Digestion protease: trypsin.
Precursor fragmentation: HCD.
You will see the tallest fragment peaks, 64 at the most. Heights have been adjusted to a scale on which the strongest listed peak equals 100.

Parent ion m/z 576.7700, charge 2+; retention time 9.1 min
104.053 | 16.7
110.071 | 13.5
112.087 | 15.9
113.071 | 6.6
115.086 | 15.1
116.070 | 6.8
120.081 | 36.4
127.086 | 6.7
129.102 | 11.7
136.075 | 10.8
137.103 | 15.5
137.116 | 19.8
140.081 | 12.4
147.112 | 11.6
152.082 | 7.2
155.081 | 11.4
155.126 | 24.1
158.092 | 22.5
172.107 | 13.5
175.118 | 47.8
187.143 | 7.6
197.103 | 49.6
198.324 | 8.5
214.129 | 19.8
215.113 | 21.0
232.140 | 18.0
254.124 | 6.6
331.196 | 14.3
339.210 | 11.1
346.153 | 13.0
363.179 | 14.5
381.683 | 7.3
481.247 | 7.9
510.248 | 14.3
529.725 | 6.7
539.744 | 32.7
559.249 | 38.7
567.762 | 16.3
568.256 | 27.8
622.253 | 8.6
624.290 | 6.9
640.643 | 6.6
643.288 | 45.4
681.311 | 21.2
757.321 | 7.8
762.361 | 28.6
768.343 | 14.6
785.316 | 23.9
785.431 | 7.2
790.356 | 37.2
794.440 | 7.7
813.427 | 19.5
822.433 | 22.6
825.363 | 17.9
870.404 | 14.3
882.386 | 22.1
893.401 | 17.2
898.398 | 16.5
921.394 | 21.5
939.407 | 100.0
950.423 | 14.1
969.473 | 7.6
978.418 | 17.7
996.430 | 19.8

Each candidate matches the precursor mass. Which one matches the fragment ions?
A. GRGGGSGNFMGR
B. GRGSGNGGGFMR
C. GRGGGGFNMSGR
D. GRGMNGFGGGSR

It is A, GRGGGSGNFMGR. Matched ions (b and y): 15 for A, 8 for B, 9 for C and 5 for D.

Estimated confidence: 99%
Fragment matches: 939.41 y10+, 197.10 b2-NH3+, 175.12 y1+, 643.29 b8+, 790.36 b9+, 120.08 imm. F, 539.74 y11-NH3++, 762.36 a9+, 568.26 p-NH3++, 158.09 y1-NH3+, 882.39 y9+, 921.39 b10+, 681.31 y6+, 215.11 y2-NH3+, 214.13 b2+, 232.14 y2+, 825.36 y8+, 978.42 b11+, 893.40 a10+, 104.05 imm. M, 567.76 p-H2O++, 112.09 imm. R-NH3, 768.34 y7+, 363.18 y3+, 510.25 y4+, 950.42 a11+, 346.15 y3-NH3+, 624.29 y5+, 254.12 b3-NH3+